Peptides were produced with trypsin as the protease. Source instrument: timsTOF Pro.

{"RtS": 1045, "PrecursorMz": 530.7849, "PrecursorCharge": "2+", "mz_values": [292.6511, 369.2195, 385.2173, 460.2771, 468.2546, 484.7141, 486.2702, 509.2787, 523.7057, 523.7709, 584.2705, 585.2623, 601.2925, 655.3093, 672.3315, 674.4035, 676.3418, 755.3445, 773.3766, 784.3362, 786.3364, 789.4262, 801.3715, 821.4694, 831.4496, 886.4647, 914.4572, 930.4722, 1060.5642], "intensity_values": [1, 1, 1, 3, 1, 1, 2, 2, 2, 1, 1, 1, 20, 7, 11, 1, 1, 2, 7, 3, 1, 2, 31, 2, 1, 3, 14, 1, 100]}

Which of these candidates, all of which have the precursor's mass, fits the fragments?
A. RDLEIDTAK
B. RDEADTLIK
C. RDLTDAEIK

Choice C, RDLTDAEIK. The b and y ion matches total 4 for A, 3 for B and 9 for C.

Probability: 99%
Assigned peaks:
385.2173,b3
460.2771,y4
468.2546,b4-H2O
486.2702,b4
584.2705,b5-NH3
601.2925,b5
655.3093,b6-NH3
672.3315,b6
676.3418,y6
773.3766,a7
784.3362,b7-NH3
789.4262,y7
801.3715,b7
886.4647,y8-H2O
914.4572,b8
1060.5642,precursor